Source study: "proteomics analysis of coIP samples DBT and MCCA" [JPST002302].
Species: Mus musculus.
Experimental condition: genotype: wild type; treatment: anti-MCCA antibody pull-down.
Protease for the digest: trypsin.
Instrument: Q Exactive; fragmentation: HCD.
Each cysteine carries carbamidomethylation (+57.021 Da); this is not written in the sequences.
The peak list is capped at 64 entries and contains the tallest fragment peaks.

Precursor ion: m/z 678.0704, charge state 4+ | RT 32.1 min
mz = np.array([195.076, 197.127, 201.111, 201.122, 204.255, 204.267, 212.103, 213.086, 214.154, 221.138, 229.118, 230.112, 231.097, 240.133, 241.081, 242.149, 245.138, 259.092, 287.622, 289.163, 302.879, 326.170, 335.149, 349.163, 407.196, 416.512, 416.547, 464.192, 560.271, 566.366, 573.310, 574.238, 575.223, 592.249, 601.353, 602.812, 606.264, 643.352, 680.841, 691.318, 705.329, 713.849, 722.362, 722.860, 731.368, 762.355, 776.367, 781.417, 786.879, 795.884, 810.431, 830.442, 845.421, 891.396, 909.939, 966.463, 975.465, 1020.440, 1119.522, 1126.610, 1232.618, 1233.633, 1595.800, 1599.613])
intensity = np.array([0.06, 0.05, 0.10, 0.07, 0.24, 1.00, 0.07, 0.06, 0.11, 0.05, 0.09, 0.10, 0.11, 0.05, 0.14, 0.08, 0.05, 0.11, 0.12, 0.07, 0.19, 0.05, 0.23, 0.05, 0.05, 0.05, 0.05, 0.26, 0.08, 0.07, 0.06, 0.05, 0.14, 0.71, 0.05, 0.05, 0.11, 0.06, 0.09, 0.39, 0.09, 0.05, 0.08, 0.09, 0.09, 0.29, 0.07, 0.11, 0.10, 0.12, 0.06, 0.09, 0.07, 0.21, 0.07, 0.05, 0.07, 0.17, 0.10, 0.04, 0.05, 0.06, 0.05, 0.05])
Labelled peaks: {"201.122": "int DL-CO", "212.103": "int TQ-H2O", "213.086": "int TE-H2O", "214.154": "int QL-CO", "229.118": "int DL", "230.112": "int TQ", "231.097": "int TE", "241.081": "int EE-H2O", "242.149": "int QL", "259.092": "int EE", "287.622": "y4-H2O++", "335.149": "y2", "464.192": "y3", "560.271": "b9++", "574.238": "y4-H2O", "575.223": "y4-NH3", "592.249": "y4", "680.841": "b11++", "691.318": "y5", "722.362": "b12-H2O++", "722.860": "b12-H2O++ M+1", "731.368": "b12++", "762.355": "y6", "786.879": "b13-H2O++", "795.884": "b13++", "845.421": "b14++", "891.396": "y7", "909.939": "b15++", "1020.440": "y8", "1119.522": "b9", "1232.618": "b10"}
Assignment: (ac)-KKM(ox)ESDLTQLQTEVEEAVQECR - 55%